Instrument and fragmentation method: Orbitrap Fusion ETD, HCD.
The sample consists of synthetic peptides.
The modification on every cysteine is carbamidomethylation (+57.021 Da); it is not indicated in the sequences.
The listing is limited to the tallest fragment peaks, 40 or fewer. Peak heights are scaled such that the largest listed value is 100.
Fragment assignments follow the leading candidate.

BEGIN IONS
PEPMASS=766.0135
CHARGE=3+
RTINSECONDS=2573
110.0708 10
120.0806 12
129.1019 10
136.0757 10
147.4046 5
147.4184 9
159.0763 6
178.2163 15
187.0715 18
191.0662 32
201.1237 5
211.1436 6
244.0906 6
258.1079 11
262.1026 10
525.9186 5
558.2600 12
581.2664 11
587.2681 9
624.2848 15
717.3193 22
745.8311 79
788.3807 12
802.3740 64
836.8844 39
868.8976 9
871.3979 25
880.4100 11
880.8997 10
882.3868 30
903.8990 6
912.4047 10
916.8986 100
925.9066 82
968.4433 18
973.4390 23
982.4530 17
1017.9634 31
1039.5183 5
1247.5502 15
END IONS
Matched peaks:
| m/z | ion |
|---|---|
| 191.0662 | y(2) +DG |
| 262.1026 | y(3) +A |
| 1247.5502 | b(12) |
| 624.2848 | b(12)^2 |
| 717.3193 | b(13)^2 +W |
| 745.8311 | b(14)^2 +G |
| 802.3740 | b(15)^2 +L |
| 882.3868 | b(16)^2 +C |
| 925.9066 | b(17)^2 +S |
| 982.4530 | b(18)^2 +L |
| 1017.9634 | b(19)^2 +A |
| 244.0906 | y(3)-18 |
| 916.8986 | b(17)-18^2 |
| 973.4390 | b(18)-18^2 |
| 159.0763 | int AD-28 |
| 187.0715 | int AD |
| 201.1237 | int SL |
| 258.1079 | int QE |
| 110.0708 | imm. H |
Proposed peptide: GGSQEHGLCAHLWGLCSLAADG
ID confidence: 90%
Chemical formula: C96H146N30O32S2; Intensity explained: 70%; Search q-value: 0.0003; Termini: one end was not made by the enzyme; Order taken from the database: G1-L12, D21-G22